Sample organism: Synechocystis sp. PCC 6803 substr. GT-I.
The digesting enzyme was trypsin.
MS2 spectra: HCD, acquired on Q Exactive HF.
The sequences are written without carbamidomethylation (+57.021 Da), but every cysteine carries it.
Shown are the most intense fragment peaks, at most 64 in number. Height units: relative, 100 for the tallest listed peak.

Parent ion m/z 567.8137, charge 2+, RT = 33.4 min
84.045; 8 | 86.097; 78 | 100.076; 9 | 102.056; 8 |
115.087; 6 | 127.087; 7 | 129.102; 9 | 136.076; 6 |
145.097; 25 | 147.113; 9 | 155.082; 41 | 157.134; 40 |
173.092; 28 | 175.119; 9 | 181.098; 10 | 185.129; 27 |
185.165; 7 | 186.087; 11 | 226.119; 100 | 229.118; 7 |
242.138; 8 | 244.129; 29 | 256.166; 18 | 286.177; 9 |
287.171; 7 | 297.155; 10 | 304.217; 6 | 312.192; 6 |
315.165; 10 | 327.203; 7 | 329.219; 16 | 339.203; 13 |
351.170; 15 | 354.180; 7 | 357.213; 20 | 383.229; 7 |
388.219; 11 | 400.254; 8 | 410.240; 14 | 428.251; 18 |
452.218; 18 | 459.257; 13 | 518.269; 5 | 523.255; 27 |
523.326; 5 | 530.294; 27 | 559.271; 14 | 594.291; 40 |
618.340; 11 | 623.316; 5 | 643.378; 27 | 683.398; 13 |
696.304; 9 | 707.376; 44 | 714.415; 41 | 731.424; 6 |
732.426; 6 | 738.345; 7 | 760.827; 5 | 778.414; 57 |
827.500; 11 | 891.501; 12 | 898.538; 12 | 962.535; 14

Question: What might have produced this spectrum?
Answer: ATALALAATGM(+15.99)K
Estimated confidence: 99%

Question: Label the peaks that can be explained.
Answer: immonium L/I at 86.097; y(1)-H2O at 129.102; a(2) at 145.097; y(1) at 147.113; b(2)-H2O at 155.082; int. AL-CO at 157.134; b(2) at 173.092; int. AL at 185.129; b(3)-H2O at 226.119; b(3) at 244.129; int. ALA at 256.166; int. TAL at 286.177; y(3)-CH4SO at 287.171; int. ALAA at 327.203; a(4) at 329.219; b(4)-H2O at 339.203; y(3) at 351.170; b(4) at 357.213; y(4)-CH4SO at 388.219; a(5) at 400.254; b(5)-H2O at 410.240; b(5) at 428.251; y(4) at 452.218; y(5)-CH4SO at 459.257; y(5) at 523.255; b(6)-H2O at 523.326; y(6)-CH4SO at 530.294; y(6) at 594.291; y(7)-CH4SO at 643.378; y(7) at 707.376; y(8)-CH4SO at 714.415; y(8) at 778.414; y(9)-CH4SO at 827.500; y(9) at 891.501; y(10)-CH4SO at 898.538; y(10) at 962.535

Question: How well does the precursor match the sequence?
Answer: Compared with the calculated m/z (567.8130), the error amounts to +1.2 ppm.

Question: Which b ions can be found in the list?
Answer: b2, b3, b4 and b5.

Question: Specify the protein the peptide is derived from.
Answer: 3-oxoacyl-[acyl-carrier-protein] reductase (fabG, P73574), residues 21 to 32.

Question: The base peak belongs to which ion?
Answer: m/z 226.119 represents b(3)-H2O, namely the first 3 residues (ATA), charge 1+ after loss of water.